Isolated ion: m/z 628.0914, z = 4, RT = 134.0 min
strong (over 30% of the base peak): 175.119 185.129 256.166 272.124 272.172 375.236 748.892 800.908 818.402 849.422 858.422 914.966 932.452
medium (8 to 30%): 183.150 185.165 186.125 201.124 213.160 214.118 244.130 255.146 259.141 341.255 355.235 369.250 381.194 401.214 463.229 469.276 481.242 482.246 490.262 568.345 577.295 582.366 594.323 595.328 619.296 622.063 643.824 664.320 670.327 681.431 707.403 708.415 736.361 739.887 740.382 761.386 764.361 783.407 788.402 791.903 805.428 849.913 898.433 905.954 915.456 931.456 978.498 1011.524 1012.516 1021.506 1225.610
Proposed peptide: LAAIVNVIDGNRVQIDGPSSDVTR, 99%
PTMs: none
Molecular formula: C106H181N33O37
Precursor error: +2.7 ppm
Explained intensity: 55%
Backbone bonds with an ion: 13 of 23
Protein: Large ribosomal subunit protein eL14 (rpl-14, Q9XVE9)
Protein positions: 24-47
Organism: Caenorhabditis elegans
Precursor neutral mass: 2508.336 Da
Matched peaks: y1 = 175.119; y3 = 375.236; y4 = 490.262; y5 = 577.295; y7 = 761.386; y7 2+ = 381.194; y8 = 818.402; y15 2+ = 800.908; y16 2+ = 858.422; y17 2+ = 914.966; b2 = 185.129; b3 = 256.166; b4 = 369.250; b6 = 582.366; b7 = 681.431; y2-NH3 = 259.141; y15-H2O 2+ = 791.903; y16-H2O 2+ = 849.422; y16-NH3 2+ = 849.913; y17-H2O 2+ = 905.954; y19-H2O 2+ = 1012.516; a4 = 341.255; internal IV-CO = 185.165; internal VN-CO = 186.125; internal VT = 201.124; internal IV = 213.160; internal VN = 214.118; internal PSS = 272.124; internal AAIV = 355.235

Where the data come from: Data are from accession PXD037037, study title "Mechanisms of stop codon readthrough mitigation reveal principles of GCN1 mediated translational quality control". The study's record names Caenorhabditis elegans and Homo sapiens. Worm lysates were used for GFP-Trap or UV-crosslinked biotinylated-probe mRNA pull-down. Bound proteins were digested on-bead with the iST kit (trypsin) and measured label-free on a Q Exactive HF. The proteins were cleaved with trypsin. Peptides were fragmented with HCD and the spectra were recorded on Q Exactive HF.